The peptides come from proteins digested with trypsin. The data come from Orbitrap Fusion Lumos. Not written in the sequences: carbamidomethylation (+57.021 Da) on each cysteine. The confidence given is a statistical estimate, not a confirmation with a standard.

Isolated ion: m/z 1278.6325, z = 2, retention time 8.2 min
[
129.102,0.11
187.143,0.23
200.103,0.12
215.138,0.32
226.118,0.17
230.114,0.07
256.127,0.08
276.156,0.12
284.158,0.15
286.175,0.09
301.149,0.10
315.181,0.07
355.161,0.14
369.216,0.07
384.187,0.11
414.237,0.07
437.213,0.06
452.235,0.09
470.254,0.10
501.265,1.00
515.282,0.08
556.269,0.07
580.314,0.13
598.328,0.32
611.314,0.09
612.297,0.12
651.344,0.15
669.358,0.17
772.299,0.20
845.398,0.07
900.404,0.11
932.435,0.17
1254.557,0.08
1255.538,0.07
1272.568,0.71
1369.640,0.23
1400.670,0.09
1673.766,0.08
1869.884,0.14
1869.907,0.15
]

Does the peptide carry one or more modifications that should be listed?
None.

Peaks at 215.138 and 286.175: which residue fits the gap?
Subtraction gives 71.037, which matches the residue mass of alanine (A) (71.037).

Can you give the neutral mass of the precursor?
It comes to 2555.250 Da, via (m/z − 1.00728) × 2.

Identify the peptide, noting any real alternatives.
TIAQTTAPVSWKPQDSSEQPQEK
Probability: 99%

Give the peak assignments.
129.102 [y1-H2O]; 187.143 [a2]; 200.103 [int AQ]; 215.138 [b2]; 226.118 [int PQ]; 230.114 [int QT]; 276.156 [y2]; 284.158 [int PVS]; 286.175 [b3]; 301.149 [int AQT]; 315.181 [int WK]; 355.161 [int EQP]; 369.216 [int TAPV]; 414.237 [b4]; 501.265 [y4]; 515.282 [b5]; 598.328 [b6-H2O]; 611.314 [y5-H2O]; 612.297 [y5-NH3]; 669.358 [b7-H2O]; 845.398 [y7]; 932.435 [y8]; 1254.557 [y11-H2O]; 1255.538 [y11-NH3]; 1272.568 [y11]; 1400.670 [y12]; 1673.766 [y14]; 1869.907 [y16]

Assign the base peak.
The ion y4 accounts for m/z 501.265: the last 4 residues (PQEK), charge 1+.